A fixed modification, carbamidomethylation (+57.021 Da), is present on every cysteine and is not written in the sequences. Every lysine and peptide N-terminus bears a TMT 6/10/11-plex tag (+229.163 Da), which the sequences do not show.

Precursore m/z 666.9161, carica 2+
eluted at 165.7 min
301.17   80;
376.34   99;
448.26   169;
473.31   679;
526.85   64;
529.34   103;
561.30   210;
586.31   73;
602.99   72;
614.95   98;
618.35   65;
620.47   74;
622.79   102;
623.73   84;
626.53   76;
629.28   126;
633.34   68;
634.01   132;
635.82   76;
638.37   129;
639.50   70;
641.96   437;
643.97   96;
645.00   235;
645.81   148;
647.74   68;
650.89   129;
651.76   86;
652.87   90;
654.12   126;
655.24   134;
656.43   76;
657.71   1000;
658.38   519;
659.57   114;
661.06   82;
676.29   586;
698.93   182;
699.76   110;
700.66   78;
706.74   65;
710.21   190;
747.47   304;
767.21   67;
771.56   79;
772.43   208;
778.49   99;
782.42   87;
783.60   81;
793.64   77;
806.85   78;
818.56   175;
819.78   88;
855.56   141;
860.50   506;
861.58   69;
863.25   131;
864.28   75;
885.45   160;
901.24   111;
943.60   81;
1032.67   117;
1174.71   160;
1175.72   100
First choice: AFIDALPK
Estimated probability: 0.99
Calculated mass: 1331.8219 Da | Mass error: -3.2 ppm | Matched intensity: 42% | Species: Rattus norvegicus | Measured neutral mass: 1331.818 Da | Residues the ladder does not order: none
Fragment matches:
| m/z | ion |
|---|---|
| 301.17 | b1 |
| 376.34 | y1 |
| 448.26 | b2 |
| 473.31 | y2 |
| 561.30 | b3 |
| 586.31 | y3 |
| 657.71 | precursor-H2O++ |
| 676.29 | b4 |
| 747.47 | b5 |
| 772.43 | y5 |
| 860.50 | b6 |
| 861.58 | b6 isotope |
| 885.45 | y6 |
| 1032.67 | y7 |

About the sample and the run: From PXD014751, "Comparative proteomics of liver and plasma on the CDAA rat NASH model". Organism of origin: Rattus norvegicus. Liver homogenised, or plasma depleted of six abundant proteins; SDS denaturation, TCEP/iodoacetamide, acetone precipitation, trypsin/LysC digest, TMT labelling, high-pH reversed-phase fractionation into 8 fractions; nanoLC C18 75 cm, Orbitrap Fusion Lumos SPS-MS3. Experimental condition: strain: Han Wistar (RjHan:WI); time: 12 weeks on diet; diet: CDAA and CSAA animals mixed in one TMT plex. Cleavage enzyme: trypsin. The measurements used Orbitrap Fusion Lumos as the mass spectrometer and CID for fragmentation. Expect fragment mass errors of up to 0.5 m/z.